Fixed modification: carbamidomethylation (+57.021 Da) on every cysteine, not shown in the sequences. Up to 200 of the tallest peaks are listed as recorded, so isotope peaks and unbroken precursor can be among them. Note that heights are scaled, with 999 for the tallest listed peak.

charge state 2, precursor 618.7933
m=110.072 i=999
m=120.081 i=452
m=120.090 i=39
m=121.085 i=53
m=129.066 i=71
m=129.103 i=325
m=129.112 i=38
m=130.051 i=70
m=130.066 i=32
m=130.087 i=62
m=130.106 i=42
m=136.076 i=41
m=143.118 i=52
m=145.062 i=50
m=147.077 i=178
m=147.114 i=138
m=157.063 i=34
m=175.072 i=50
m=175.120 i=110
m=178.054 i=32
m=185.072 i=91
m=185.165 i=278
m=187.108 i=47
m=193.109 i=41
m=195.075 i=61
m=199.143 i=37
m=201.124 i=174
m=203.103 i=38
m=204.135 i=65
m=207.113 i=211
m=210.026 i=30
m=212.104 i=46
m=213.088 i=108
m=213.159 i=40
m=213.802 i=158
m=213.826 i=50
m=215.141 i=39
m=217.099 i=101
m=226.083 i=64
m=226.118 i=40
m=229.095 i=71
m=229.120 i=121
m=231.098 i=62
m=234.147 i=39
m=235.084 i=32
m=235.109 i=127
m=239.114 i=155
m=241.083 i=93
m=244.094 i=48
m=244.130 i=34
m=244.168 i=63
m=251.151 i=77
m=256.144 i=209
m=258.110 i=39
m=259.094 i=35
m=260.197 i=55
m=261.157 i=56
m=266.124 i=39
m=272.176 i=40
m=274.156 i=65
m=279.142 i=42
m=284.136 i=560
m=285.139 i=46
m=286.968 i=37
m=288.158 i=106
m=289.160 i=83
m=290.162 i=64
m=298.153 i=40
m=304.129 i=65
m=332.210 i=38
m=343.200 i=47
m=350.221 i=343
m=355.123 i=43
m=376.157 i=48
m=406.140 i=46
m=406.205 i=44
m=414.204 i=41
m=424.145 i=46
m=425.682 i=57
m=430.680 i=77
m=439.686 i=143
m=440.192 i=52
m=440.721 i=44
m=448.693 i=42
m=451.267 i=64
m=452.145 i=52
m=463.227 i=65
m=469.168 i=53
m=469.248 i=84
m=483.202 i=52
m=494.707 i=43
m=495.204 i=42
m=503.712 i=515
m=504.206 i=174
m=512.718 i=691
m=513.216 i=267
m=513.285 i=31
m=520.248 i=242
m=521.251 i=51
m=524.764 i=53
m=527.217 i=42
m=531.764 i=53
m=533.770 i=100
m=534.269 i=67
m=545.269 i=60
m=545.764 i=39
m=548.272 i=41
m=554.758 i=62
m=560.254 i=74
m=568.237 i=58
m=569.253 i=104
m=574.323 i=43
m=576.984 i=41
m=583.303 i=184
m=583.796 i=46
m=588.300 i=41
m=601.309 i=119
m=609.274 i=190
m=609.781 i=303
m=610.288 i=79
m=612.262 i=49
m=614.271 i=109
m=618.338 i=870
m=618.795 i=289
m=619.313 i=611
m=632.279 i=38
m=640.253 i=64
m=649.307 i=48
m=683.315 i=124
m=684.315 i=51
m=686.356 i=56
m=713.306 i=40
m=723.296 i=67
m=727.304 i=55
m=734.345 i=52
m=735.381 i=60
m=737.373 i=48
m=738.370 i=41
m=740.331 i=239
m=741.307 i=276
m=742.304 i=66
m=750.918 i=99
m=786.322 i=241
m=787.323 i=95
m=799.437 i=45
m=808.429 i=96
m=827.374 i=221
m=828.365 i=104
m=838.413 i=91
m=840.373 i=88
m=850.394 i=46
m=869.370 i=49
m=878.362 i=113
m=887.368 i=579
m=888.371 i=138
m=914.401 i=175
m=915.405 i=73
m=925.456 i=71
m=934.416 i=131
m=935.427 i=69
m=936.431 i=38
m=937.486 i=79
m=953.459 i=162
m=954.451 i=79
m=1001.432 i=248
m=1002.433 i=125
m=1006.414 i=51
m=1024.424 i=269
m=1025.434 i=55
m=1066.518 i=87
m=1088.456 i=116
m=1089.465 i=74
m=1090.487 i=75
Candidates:
1) VIHTGDCGLHQ (99%)
Mods: only the fixed ones | Cleavages seen: 8 of 10 | Neutral mass: 1235.572 Da | Cleavage: one end was not made by the enzyme | Residues whose order the peaks leave open: G5-D6, C7-G8
Peak labels:
imm(H): 110.072
y1-H2O: 129.066
y1-NH3: 130.051
y1: 147.077
a2: 185.165
b2: 213.159
int. HT: 239.114
int. IH: 251.151
y2-H2O: 266.124
y2: 284.136
y2 13C: 285.139
b3-H2O: 332.210
b3: 350.221
b4: 451.267
y9-H2O²⁺: 503.712
y9-NH3²⁺: 504.206
y9²⁺: 512.718
y9²⁺ 13C: 513.216
b10²⁺: 545.764
y10-H2O²⁺: 560.254
y10²⁺: 569.253
precursor-H2O²⁺: 609.781
precursor-H2O²⁺ 13C: 610.288
y5: 614.271
precursor²⁺: 618.795
y7: 786.322
y7 13C: 787.323
b8: 840.373
y8-H2O: 869.370
y8: 887.368
y8 13C: 888.371
a9: 925.456
b9: 953.459
y9-H2O: 1006.414
y9: 1024.424
y9 13C: 1025.434

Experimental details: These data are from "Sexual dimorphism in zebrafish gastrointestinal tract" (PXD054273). Species of origin: Danio rerio. Sample conditions: material: gastrointestinal tract. Proteolysis: trypsin. Measured on Q Exactive HF (HCD).